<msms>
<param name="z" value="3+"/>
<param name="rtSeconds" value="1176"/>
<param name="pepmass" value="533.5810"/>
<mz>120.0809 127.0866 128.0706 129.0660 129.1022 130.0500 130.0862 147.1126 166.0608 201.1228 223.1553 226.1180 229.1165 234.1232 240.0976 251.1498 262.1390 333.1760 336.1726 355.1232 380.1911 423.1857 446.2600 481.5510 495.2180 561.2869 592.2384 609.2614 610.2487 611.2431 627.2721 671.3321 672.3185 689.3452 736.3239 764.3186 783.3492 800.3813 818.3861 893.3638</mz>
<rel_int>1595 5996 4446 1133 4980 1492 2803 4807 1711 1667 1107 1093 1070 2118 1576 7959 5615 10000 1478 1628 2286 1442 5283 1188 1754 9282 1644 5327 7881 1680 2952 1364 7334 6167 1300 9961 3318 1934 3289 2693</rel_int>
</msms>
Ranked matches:
* LHEDDK(carb)EQDIADK	almost certain, 99%
Modifications: carbamylation on K6
Precursor mass error: -0.5 ppm
Bond coverage: 11 of 12
Protein: Solute carrier family 12 member 2 (SLC12A2, P55011)
Protein's organism: Homo sapiens
Peak annotations:
m/z 129.10: y(1)-H2O
m/z 130.09: y(1)-NH3
m/z 147.11: y(1)
m/z 201.12: DI-CO internal
m/z 223.16: a(2)
m/z 229.12: DI internal
m/z 251.15: b(2)
m/z 262.14: y(2)
m/z 333.18: y(3)
m/z 336.17: y(6)-H2O(2+)
m/z 380.19: b(3)
m/z 446.26: y(4)
m/z 495.22: b(4)
m/z 561.29: y(5)
m/z 592.24: b(5)-H2O
m/z 610.25: b(5)
m/z 671.33: y(6)-H2O
m/z 672.32: y(6)-NH3
m/z 689.35: y(6)
m/z 764.32: b(6)-NH3
m/z 800.38: y(7)-H2O
m/z 818.39: y(7)
m/z 893.36: b(7)-NH3

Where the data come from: Taxonomy: Homo sapiens. Sample conditions: strain: LoVo. The peptides result from digestion with trypsin. Frag. method: HCD.